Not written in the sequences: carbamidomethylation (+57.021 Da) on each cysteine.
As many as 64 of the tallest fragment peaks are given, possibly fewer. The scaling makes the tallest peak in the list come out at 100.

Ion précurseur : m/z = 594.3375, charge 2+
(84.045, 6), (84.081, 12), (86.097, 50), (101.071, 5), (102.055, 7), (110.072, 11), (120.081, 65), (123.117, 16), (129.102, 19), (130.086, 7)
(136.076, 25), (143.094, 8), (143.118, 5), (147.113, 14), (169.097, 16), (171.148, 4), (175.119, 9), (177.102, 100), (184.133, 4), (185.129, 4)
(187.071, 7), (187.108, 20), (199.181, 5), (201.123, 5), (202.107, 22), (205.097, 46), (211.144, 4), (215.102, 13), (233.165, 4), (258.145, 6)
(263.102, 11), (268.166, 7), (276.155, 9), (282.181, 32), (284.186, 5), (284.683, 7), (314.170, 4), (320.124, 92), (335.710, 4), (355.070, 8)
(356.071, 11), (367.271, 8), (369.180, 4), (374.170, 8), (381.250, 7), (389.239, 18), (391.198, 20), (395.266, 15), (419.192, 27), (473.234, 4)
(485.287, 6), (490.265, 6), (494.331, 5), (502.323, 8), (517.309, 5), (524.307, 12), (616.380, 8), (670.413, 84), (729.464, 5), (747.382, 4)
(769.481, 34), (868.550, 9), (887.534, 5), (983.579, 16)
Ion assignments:
147.113,y1+ +K
276.155,y2+ +E
389.239,y3+ +I
502.323,y4+ +I
670.413,y6+ +PA
335.710,y6++
769.481,y7+ +V
868.550,y8+ +V
983.579,y9+ +D
205.097,b2+ +GF
320.124,b3+ +D
419.192,b4+ +V
129.102,y1-H2O+
130.086,y1-NH3+
258.145,y2-H2O+
177.102,a2+
391.198,a4+
169.097,PA internal
185.129,AI internal
187.108,DV-CO internal
215.102,DV internal
263.102,FD internal
268.166,VPA internal
282.181,PAI internal
314.170,DVV internal
381.250,VPAI internal
395.266,PAII internal
524.307,PAIIE internal
84.045,immonium E-H2O
84.081,immonium K-NH3
86.097,immonium L/I
102.055,immonium E
120.081,immonium F
Interpretation: GFDVVPAIIEK (very high, 99%)
Share of listed intensity explained: 77%; Cleavages seen: 8 of 10; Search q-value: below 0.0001

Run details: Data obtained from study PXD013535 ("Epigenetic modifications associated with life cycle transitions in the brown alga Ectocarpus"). Material from Ectocarpus siliculosus was analysed. The sample: strain: Ec32; material: histones from isolated nuclei; extract: acid-extracted histones, SDS-PAGE gel band, protease digest. Protein digestion was performed with trypsin. Peptides were fragmented with HCD and the spectra were recorded on Q Exactive HF-X.